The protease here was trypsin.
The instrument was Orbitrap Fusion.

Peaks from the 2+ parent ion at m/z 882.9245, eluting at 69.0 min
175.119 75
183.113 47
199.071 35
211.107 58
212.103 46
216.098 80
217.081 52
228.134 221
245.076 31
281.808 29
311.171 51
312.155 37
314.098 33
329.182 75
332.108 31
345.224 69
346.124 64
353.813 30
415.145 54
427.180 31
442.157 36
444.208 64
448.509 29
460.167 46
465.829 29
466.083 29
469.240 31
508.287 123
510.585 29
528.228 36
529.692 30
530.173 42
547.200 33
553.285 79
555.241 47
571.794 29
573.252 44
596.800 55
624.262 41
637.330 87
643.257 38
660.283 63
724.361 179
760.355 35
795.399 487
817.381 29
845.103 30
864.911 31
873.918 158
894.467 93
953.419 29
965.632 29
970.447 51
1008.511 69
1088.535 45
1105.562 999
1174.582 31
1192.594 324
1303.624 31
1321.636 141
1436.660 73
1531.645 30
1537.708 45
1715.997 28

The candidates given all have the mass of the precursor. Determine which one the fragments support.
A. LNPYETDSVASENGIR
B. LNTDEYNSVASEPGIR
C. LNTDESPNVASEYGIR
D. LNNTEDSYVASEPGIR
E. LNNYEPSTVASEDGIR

The answer is LNTDESPNVASEYGIR, option C. b and y ions that find a matching peak: 4 for A, 11 for B, 21 for C, 4 for D and 4 for E.

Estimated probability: 0.99
Identified fragments: 175.119 is y(1)+, 199.071 is TD-H2O internal, 211.107 is b(2)-NH3+, 212.103 is PN internal, 216.098 is NT internal, 217.081 is TD internal, 228.134 is b(2)+, 245.076 is DE internal, 311.171 is b(3)-H2O+, 312.155 is b(3)-NH3+, 314.098 is DES-H2O internal, 329.182 is b(3)+, 332.108 is DES internal, 345.224 is y(3)+, 346.124 is TDE internal, 427.180 is b(4)-NH3+, 444.208 is b(4)+, 460.167 is NTDE internal, 469.240 is PNVAS internal, 508.287 is y(4)+, 553.285 is y(10)++, 555.241 is b(5)-H2O+, 573.252 is b(5)+, 596.800 is y(11)++, 637.330 is y(5)+, 643.257 is b(6)-NH3+, 660.283 is b(6)+, 724.361 is y(6)+, 760.355 is y(14)-H2O++, 795.399 is y(7)+, 817.381 is y(15)-H2O++, 873.918 is precursor-H2O++, 894.467 is y(8)+, 953.419 is b(9)-NH3+, 970.447 is b(9)+, 1008.511 is y(9)+, 1088.535 is y(10)-NH3+, 1105.562 is y(10)+, 1174.582 is y(11)-H2O+, 1192.594 is y(11)+, 1303.624 is y(12)-H2O+, 1321.636 is y(12)+, 1436.660 is y(13)+, 1537.708 is y(14)+